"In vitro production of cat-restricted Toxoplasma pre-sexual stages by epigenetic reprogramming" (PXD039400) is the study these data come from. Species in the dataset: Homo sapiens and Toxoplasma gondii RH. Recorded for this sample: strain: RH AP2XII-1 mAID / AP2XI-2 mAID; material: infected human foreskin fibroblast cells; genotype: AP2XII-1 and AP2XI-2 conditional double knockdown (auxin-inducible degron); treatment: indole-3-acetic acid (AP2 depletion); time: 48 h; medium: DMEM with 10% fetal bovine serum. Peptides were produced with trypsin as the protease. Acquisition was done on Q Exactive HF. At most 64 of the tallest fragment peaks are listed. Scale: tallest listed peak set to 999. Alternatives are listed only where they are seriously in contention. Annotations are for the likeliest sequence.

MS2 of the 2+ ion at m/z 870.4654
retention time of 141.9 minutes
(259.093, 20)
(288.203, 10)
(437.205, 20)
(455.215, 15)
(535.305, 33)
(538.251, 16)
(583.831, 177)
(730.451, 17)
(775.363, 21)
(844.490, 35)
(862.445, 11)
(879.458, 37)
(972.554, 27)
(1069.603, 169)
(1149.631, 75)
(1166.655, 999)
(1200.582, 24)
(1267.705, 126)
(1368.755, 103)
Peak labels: 288.203 is y2 | 730.451 is y6 | 844.490 is y7 | 972.554 is y8 | 1069.603 is y9 | 535.305 is y9++ | 1166.655 is y10 | 583.831 is y10++ | 1267.705 is y11 | 1368.755 is y12 | 259.093 is b2 | 1149.631 is y10-NH3 | 455.215 is b4-H2O
Top hit: EELTTPPQNSILELR
P(correct): 99%
Mods: none | Formula: C75H126N20O27 | Monoisotopic mass: 1738.9101 Da | Error: +3.5 ppm | Intensity explained: 93% | Taxon: Toxoplasma gondii | Measured neutral mass: 1738.916 Da